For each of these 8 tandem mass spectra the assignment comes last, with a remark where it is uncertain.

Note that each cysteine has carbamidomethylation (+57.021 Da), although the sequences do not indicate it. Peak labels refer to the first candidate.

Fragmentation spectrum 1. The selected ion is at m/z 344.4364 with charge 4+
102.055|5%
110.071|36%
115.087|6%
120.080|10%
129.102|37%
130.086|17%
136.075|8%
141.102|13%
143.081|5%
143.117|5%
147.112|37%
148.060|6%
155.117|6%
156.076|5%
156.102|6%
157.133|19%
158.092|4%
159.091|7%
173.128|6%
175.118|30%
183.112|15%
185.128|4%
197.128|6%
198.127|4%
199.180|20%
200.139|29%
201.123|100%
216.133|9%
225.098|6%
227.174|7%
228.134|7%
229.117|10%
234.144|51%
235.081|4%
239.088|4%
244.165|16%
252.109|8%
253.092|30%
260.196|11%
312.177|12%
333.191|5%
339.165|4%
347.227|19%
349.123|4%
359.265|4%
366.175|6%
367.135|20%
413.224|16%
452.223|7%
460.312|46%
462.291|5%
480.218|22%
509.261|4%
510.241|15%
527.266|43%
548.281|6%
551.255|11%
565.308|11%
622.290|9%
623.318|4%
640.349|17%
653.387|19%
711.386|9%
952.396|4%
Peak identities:
110.07: imm H
158.09: y1-17
175.12: y1
201.12: a2
229.12: b2
312.18: y2
366.18: b3
367.14: internal N[Deamidated]HN
413.22: y3
452.22: a4
480.22: b4
509.26: y4-18
510.24: y4-17
527.27: y4
623.32: y5-17
640.35: y5
711.39: y6
Interpretation: IN[Deamidated]HNIAALNTHR
Est. probability: 85%
Other possibilities: INHN[Deamidated]IAALNTHR [10%]
The peaks do not settle the modification site.

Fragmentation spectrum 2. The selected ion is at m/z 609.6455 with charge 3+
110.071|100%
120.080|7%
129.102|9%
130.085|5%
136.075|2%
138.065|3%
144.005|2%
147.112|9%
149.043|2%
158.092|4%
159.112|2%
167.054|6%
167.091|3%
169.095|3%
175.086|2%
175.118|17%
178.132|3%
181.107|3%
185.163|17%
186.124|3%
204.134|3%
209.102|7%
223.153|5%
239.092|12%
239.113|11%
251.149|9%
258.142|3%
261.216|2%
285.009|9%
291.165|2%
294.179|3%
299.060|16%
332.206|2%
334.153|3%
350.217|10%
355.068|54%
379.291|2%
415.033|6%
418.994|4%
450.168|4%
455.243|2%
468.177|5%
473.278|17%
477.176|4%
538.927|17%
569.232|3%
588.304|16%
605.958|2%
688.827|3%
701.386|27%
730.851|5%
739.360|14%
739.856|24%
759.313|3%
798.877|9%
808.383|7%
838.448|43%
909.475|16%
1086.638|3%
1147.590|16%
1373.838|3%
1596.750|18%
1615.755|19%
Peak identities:
110.07: imm H
158.09: y1-17
175.12: y1
181.11: internal HA-28
185.16: a2
209.10: internal HA
223.15: internal LH-28
239.11: internal HT
251.15: internal LH
332.21: b3-18
350.22: b3
455.24: y8^2
468.18: internal HTND
538.93: y14^3
588.30: y5
688.83: y12^2
701.39: y6
730.85: y13-17^2
739.36: y13^2
739.86: y13^2 13C
798.88: y14-18^2
838.45: y7
909.48: y8
1147.59: y10
1596.75: y14-18
Interpretation: VLHTNDTHAHLD[Methyl]NIGR
Est. probability: 55%
Other possibilities: VLHTNDTHAHLDNIGR[Methyl] [10%]; another sequence or form [35%]
The peaks do not settle the modification site.

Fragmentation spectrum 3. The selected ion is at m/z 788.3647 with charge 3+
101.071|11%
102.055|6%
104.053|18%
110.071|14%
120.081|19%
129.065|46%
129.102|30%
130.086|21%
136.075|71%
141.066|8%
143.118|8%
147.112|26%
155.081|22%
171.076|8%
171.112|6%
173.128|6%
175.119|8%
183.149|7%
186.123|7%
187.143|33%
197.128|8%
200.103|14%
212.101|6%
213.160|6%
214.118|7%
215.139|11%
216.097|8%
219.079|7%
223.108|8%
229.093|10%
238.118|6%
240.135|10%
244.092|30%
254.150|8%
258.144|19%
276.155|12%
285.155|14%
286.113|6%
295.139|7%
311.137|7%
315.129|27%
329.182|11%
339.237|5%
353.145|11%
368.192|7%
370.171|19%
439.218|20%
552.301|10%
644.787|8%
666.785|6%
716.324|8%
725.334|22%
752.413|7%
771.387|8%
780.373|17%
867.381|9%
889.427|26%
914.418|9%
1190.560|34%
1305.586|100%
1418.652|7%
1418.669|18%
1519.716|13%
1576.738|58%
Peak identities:
101.07: a2
102.06: imm E
104.05: imm M
110.07: imm H
129.07: b2
129.10: y1-18
130.09: y1-17
136.08: imm Y
143.12: internal GL-28
147.11: y1
171.11: internal GL
187.14: internal LT-28
197.13: internal LT-18
200.10: b3
215.14: internal LT
229.09: internal NN
244.09: internal GAD
258.14: y2-18
276.16: y2
285.16: internal NGL
286.11: internal NNG
315.13: b4
439.22: y3
552.30: y4
644.79: y11-17^2
752.41: y6
1190.56: y10
1305.59: y11
1418.67: y12
1519.72: y13
Interpretation: AGADMNNGLTIN[Deamidated]GEDHSLLYEK
Est. probability: 99%

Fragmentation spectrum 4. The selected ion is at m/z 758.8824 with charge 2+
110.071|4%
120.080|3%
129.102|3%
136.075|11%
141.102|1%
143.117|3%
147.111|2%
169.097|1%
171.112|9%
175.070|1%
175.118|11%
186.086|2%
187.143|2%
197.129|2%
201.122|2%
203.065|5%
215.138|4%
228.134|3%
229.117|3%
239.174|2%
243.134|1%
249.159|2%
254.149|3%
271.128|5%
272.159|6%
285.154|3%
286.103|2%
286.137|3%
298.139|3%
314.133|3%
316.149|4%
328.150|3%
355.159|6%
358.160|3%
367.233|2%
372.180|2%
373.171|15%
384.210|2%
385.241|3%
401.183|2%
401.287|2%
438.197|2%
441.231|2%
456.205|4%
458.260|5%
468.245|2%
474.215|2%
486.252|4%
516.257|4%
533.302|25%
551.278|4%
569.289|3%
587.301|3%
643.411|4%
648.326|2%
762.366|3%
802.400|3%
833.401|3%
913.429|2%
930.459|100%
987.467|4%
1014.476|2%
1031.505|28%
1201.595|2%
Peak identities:
141.10: internal PA-28
143.12: internal LG-28
169.10: internal PA
171.11: internal LG
175.07: a2
175.12: y1
186.09: internal AN
187.14: internal LT-28
197.13: internal LT-18
201.12: internal SI
203.07: b2
215.14: internal LT
229.12: internal DL
254.15: internal GLT-18
272.16: internal GLT
286.14: internal DLG
298.14: b3-18
316.15: b3
355.16: b4-18
373.17: b4
385.24: internal LGLT
458.26: a5
468.25: b5-18
486.25: b5
516.26: y10^2
569.29: b6-18
587.30: b6
648.33: y6
762.37: y7
833.40: y8
913.43: y9-17
930.46: y9
1014.48: y10-17
1031.51: y10
1201.60: y12
Interpretation: SDLGLTPAND[Methyl]GSSIR
Est. probability: 50%
Other possibilities: SDLGLTPANDGSSIR[Methyl] [10%]; another sequence or form [40%]
The peaks do not settle the modification site.

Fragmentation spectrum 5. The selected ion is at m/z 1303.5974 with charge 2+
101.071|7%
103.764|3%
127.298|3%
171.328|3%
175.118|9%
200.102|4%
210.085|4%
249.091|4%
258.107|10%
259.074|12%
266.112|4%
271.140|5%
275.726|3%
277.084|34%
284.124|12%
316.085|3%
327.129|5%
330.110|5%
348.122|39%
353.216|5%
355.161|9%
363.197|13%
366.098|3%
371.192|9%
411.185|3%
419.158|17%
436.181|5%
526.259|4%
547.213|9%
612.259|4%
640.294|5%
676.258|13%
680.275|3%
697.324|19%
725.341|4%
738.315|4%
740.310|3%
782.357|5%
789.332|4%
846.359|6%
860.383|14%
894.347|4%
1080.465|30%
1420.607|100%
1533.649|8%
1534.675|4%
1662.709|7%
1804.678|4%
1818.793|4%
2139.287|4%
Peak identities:
101.07: imm Q
175.12: y1
271.14: internal AAQ
363.20: y3
371.19: internal QEL
436.18: internal GNYT
526.26: y4
697.32: y6
860.38: y7
1080.47: y9
1420.61: y12
Interpretation: FEAAQELGVQIPQDGYYGNYTSR
Est. probability: 90%

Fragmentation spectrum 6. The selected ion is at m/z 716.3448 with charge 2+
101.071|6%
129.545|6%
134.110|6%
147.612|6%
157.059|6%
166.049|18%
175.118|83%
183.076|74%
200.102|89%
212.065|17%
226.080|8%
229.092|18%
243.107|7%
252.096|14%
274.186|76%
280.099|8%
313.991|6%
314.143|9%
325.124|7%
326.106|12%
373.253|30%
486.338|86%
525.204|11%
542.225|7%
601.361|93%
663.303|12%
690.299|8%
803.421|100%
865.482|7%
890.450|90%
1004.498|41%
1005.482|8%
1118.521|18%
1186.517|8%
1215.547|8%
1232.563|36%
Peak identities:
101.07: imm Q
175.12: y1
183.08: b2-17
200.10: b2
229.09: internal NN
243.11: internal QN
274.19: y2
314.14: b3
373.25: y3
486.34: y4
525.20: b5-17
542.23: b5
601.36: y5
803.42: y7
890.45: y8
1004.50: y9
1118.52: y10
1215.55: y11-17
1232.56: y11
Interpretation: AQNNNSSN[Deamidated]DLVVR
Est. probability: 98%

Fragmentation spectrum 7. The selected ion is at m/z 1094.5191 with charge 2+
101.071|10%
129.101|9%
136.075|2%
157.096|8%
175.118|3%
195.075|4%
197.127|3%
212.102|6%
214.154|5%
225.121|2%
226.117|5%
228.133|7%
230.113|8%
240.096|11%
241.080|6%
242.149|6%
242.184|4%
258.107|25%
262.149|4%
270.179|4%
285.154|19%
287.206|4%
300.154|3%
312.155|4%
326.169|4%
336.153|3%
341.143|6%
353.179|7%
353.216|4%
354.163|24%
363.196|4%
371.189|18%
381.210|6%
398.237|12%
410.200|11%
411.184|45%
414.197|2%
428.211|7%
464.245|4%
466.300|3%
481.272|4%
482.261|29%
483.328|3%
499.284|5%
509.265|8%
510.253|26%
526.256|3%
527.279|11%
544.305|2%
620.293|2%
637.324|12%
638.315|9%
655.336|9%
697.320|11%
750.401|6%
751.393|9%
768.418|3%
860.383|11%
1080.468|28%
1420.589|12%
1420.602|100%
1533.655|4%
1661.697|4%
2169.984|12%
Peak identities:
101.07: a1
129.10: internal GV-28
136.08: imm Y
157.10: internal GV
175.12: y1
214.15: internal QI-28
226.12: internal PQ
228.13: internal VQ
230.11: a2
240.10: b2-18
241.08: b2-17
242.15: internal QI
258.11: b2
262.15: y2
270.18: internal LGV
285.15: internal GVQ
300.15: internal ELG
341.14: internal PQD
353.18: b3-18
354.16: b3-17
363.20: y3
371.19: b3
398.24: internal LGVQ
410.20: b4-18
411.18: b4-17
428.21: b4
499.28: a5
509.27: b5-18
510.25: b5-17
526.26: y4
527.28: b5
637.32: b6-18
638.32: b6-17
655.34: b6
697.32: y6
751.39: b7-17
768.42: b7
860.38: y7
1080.47: y9
1420.60: y12
Interpretation: QELGVQIPQDGYYGNYTSR
Est. probability: 99%

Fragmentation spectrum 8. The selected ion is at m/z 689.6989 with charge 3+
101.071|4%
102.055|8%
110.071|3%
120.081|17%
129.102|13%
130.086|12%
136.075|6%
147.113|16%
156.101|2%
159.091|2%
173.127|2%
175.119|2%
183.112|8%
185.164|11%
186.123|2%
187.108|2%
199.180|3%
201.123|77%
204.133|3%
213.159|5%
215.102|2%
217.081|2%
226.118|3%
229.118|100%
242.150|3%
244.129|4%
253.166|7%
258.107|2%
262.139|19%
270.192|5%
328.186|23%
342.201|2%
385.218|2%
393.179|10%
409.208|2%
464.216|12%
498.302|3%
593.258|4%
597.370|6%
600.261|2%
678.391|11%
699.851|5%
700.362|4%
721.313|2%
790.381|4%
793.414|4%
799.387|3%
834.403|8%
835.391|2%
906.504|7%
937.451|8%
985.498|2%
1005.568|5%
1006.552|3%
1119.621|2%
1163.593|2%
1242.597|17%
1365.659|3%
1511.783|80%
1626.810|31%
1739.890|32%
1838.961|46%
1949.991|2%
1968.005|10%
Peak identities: no assignments
Interpretation: unidentified

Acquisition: The proteins were cleaved with trypsin. The peptides were measured on Q Exactive. Fragment m/z values are singly charged equivalents where a charge could be assigned, and as recorded otherwise.